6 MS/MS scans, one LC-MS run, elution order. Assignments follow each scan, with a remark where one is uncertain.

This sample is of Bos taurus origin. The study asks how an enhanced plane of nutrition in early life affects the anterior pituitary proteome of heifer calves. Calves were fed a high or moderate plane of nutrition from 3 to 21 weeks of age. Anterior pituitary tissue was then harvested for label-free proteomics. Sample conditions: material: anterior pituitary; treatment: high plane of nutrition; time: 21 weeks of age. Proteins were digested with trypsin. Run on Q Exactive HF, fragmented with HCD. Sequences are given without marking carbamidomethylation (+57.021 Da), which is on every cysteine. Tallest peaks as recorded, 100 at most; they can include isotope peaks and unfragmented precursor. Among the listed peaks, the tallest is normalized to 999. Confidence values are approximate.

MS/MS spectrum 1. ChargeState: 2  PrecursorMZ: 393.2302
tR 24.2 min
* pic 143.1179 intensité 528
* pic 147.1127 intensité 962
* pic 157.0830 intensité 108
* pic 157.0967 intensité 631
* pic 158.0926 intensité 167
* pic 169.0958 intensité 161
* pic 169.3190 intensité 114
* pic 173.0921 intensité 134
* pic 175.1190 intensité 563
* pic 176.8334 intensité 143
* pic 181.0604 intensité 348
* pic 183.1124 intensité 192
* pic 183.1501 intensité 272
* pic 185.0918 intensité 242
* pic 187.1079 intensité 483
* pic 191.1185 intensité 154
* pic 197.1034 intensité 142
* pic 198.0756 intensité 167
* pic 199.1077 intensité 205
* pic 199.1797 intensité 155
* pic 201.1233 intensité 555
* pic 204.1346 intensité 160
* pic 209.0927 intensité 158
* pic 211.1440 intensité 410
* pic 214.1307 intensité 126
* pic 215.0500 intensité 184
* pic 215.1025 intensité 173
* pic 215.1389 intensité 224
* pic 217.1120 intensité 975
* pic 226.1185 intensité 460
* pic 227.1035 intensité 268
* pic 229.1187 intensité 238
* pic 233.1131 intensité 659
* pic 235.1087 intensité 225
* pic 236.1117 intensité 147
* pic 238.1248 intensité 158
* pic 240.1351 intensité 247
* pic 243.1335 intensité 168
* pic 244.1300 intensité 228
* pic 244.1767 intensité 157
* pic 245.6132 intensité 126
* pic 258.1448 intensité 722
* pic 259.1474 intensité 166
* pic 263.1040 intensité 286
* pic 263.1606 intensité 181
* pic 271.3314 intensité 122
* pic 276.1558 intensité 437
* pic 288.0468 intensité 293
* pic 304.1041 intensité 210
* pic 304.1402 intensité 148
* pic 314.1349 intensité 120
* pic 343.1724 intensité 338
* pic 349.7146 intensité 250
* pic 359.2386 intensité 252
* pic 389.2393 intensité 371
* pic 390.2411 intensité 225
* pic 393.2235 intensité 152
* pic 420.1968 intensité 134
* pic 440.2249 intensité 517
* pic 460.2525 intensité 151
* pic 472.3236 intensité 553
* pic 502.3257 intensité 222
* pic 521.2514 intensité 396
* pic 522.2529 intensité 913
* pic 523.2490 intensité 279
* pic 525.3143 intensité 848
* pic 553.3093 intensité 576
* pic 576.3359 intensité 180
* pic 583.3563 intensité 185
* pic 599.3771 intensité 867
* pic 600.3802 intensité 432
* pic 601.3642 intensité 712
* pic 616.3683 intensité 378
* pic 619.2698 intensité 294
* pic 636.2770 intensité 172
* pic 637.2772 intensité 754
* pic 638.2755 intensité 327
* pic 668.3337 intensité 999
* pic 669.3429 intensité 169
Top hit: SPELLAR (confidence 80%)
Precursor neutral mass: 784.446 Da
Peaks accounted for:
| m/z | ion |
|---|---|
| 175.1190 | y1 |
| 359.2386 | y3 |
| 472.3236 | y4 |
| 601.3642 | y5 |
| 349.7146 | y6^2 |
| 185.0918 | b2 |
| 314.1349 | b3 |
| 158.0926 | y1-NH3 |
| 583.3563 | y5-H2O |
| 157.0967 | a2 |

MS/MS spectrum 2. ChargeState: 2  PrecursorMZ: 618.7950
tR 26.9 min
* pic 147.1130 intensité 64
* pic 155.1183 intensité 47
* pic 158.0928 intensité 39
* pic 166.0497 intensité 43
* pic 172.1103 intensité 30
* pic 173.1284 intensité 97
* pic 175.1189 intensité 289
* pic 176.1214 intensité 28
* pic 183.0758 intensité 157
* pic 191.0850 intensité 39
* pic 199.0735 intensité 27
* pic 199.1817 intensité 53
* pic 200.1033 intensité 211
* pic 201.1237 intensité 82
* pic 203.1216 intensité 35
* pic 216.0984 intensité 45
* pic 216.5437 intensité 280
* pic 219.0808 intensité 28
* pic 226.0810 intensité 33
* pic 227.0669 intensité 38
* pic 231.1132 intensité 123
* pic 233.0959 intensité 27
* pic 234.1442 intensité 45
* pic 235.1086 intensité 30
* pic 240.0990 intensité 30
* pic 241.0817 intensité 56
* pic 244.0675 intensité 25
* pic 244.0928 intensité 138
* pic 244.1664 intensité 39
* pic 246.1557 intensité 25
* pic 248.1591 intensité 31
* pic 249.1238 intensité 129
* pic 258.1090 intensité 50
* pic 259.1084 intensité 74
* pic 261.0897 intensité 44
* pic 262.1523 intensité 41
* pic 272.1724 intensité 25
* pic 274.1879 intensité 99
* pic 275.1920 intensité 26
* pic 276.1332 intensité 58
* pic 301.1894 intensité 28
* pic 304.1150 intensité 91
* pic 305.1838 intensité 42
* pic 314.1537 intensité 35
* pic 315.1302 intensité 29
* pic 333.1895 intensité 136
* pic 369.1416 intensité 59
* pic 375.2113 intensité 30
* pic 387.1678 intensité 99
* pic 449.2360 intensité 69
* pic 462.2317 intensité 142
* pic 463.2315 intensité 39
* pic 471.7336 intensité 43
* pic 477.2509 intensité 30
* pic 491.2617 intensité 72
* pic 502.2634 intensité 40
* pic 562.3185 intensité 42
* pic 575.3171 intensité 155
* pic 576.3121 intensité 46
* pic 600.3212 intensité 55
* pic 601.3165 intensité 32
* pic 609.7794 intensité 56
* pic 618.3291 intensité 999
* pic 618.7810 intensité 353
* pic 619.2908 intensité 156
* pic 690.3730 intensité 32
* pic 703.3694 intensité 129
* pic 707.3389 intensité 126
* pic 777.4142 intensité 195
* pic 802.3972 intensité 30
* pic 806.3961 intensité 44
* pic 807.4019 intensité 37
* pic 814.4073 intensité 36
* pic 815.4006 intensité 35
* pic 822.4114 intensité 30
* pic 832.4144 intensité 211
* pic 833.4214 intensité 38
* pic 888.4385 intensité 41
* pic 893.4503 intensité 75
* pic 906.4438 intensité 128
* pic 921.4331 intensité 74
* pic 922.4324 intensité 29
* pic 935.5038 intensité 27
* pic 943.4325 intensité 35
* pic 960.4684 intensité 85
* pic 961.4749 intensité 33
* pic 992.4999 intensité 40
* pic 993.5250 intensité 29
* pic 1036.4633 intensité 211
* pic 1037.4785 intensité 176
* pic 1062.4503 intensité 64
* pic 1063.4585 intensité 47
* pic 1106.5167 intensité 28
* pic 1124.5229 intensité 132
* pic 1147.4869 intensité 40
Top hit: EFQEQLESAR (confidence 99%)
Precursor neutral mass: 1235.575 Da
Peaks accounted for:
| m/z | ion |
|---|---|
| 175.1189 | y1 |
| 246.1557 | y2 |
| 333.1895 | y3 |
| 462.2317 | y4 |
| 575.3171 | y5 |
| 703.3694 | y6 |
| 832.4144 | y7 |
| 960.4684 | y8 |
| 158.0928 | y1-NH3 |
| 814.4073 | y7-H2O |
| 815.4006 | y7-NH3 |
| 943.4325 | y8-NH3 |
| 471.7336 | y8-H2O^2 |
| 259.1084 | b2-H2O |
| 387.1678 | b3-H2O |
| 249.1238 | a2 |
| 609.7794 | precursor-H2O^2 |
| 176.1214 | y1 13C |
| 463.2315 | y4 13C |
| 833.4214 | y7 13C |
| 961.4749 | y8 13C |

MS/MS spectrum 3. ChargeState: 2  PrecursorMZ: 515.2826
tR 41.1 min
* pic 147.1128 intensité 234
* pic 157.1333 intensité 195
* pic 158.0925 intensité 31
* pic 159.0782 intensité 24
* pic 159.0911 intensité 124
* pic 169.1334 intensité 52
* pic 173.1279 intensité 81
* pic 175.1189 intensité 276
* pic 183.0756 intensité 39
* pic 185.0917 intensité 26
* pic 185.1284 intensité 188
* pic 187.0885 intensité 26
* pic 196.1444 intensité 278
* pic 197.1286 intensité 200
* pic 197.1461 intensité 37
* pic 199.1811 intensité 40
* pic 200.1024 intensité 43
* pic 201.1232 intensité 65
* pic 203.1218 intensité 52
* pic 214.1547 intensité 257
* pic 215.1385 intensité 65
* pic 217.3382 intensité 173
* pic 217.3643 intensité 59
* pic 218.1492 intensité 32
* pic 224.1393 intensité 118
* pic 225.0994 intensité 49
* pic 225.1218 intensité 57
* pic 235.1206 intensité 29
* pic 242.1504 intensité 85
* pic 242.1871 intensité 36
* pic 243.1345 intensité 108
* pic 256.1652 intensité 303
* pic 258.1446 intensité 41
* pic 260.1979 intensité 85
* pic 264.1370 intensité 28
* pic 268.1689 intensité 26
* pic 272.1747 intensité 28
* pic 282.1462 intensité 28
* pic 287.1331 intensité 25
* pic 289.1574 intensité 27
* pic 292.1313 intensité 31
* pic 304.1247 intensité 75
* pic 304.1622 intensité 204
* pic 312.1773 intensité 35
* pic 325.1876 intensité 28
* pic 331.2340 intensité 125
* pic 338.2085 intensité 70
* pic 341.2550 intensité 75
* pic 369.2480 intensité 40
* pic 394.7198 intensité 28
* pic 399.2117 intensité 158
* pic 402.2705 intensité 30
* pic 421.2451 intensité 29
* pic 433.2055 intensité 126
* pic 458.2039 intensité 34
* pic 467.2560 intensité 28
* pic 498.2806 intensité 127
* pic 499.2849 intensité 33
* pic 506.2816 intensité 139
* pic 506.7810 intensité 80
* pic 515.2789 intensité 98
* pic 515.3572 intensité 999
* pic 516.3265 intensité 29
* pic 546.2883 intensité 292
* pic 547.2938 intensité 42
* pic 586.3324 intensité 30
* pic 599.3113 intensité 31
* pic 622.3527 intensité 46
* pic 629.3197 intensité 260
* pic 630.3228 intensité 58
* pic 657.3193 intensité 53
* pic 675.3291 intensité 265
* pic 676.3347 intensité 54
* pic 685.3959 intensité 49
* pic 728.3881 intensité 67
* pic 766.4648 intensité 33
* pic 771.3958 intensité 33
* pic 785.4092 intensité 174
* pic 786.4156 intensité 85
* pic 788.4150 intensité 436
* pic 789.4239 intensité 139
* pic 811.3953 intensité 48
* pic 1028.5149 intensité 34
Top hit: QILELEER (confidence 95%)
Precursor neutral mass: 1028.551 Da
Peaks accounted for:
| m/z | ion |
|---|---|
| 175.1189 | y1 |
| 304.1622 | y2 |
| 433.2055 | y3 |
| 546.2883 | y4 |
| 675.3291 | y5 |
| 788.4150 | y6 |
| 242.1504 | b2 |
| 158.0925 | y1-NH3 |
| 287.1331 | y2-NH3 |
| 657.3193 | y5-H2O |
| 771.3958 | y6-NH3 |
| 224.1393 | b2-H2O |
| 225.1218 | b2-NH3 |
| 338.2085 | b3-NH3 |
| 467.2560 | b4-NH3 |
| 214.1547 | a2 |
| 506.2816 | precursor-H2O^2 |
| 515.2789 | precursor^2 |
| 506.7810 | precursor-H2O^2 13C |
| 547.2938 | y4 13C |
| 676.3347 | y5 13C |
| 789.4239 | y6 13C |
Looks chimeric with: LAQSNGWGVMVSHR (3+, m/z 514.59): b2 185.1284, y2 312.1773, y3 399.2117, y4 498.2806, y5 629.3197, y6 728.3881, y7 785.4092, y9 1028.5149

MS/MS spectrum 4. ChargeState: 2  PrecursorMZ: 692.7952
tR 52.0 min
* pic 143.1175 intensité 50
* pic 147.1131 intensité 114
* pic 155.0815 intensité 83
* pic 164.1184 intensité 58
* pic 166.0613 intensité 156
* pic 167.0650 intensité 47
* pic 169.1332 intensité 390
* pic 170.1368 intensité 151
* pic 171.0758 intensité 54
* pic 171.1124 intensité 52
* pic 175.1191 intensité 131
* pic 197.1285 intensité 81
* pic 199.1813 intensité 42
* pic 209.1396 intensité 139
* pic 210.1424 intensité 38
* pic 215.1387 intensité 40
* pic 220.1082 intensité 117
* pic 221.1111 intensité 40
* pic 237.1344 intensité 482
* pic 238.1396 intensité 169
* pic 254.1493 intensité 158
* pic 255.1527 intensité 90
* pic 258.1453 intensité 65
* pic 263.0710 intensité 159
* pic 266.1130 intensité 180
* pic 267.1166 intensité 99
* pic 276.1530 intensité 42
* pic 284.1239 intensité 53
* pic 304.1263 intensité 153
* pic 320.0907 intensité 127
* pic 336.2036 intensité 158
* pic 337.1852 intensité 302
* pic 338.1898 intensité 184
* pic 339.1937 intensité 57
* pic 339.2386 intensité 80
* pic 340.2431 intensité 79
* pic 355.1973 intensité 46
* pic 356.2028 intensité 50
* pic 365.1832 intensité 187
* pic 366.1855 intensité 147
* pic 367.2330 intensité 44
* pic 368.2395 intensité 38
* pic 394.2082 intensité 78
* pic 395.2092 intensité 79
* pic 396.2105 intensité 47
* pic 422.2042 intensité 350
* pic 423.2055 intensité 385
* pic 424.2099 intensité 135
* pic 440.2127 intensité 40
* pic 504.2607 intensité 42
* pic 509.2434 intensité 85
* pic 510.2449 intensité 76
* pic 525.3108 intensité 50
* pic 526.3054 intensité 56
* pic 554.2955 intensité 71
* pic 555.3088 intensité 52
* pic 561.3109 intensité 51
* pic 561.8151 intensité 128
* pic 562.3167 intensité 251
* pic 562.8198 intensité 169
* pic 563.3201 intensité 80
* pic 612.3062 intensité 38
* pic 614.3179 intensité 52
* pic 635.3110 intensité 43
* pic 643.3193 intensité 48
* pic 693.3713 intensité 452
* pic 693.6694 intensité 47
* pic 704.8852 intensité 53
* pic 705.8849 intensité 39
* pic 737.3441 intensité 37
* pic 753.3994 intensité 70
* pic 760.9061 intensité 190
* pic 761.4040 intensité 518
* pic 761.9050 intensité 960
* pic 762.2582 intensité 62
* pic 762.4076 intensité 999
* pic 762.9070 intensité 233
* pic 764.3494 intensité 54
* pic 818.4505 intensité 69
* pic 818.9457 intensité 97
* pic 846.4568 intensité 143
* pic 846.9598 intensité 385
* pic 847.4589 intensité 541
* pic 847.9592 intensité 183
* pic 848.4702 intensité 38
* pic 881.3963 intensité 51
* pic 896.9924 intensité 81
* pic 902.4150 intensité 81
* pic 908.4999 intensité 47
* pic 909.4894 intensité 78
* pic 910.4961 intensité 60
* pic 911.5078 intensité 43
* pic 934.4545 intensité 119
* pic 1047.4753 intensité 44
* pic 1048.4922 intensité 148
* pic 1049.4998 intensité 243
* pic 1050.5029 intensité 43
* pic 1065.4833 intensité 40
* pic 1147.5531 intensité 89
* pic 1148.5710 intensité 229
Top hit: M(+15.99)DGMGIEMIDEK (confidence 90%)
Precursor neutral mass: 1383.576 Da
Peaks accounted for:
| m/z | ion |
|---|---|
| 147.1131 | y1 |
| 276.1530 | y2 |
| 504.2607 | y4 |
| 635.3110 | y5 |
| 764.3494 | y6 |
| 934.4545 | y8 |
| 1065.4833 | y9 |
| 263.0710 | b2 |
| 320.0907 | b3 |
| 258.1453 | y2-H2O |
| 1047.4753 | y9-H2O |

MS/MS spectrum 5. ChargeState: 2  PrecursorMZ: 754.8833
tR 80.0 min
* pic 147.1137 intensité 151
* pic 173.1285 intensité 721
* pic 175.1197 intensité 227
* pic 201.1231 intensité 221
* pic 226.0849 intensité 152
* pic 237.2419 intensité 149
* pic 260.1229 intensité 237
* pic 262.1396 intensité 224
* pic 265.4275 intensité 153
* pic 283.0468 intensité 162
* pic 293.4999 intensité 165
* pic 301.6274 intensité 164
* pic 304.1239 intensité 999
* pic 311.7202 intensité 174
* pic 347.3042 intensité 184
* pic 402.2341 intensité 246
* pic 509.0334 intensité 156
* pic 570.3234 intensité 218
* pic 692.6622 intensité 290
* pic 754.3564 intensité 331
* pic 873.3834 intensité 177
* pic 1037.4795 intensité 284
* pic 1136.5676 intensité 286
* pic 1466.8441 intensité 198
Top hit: TGTLVEEAFWIDK (confidence 85%)
Precursor neutral mass: 1507.752 Da
Peaks accounted for:
| m/z | ion |
|---|---|
| 147.1137 | y1 |
| 262.1396 | y2 |
| 1037.4795 | y8 |
| 1136.5676 | y9 |
| 260.1229 | b3 |

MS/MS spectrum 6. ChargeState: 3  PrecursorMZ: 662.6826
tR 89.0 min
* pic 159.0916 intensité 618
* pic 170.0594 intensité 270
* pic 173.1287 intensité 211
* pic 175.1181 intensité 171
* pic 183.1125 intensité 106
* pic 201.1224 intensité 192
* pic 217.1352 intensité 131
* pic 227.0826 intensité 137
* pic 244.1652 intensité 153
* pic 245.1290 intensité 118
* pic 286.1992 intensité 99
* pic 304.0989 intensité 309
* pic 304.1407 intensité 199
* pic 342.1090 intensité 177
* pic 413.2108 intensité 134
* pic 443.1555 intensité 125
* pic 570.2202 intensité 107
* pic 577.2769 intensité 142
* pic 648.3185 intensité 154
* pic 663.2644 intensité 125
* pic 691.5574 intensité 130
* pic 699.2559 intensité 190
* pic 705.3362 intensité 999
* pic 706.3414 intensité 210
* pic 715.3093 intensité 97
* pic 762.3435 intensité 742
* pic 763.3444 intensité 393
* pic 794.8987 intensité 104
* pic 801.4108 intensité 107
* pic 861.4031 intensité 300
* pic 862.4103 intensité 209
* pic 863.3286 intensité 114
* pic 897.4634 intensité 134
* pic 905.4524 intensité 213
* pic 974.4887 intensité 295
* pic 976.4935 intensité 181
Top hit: IGPSILNSDLASLGAECLR (confidence 90%)
Precursor neutral mass: 1985.026 Da
Peaks accounted for:
| m/z | ion |
|---|---|
| 175.1181 | y1 |
| 577.2769 | y4 |
| 648.3185 | y5 |
| 705.3362 | y6 |
| 905.4524 | y8 |
| 976.4935 | y9 |
| 897.4634 | b9 |
| 706.3414 | y6 13C |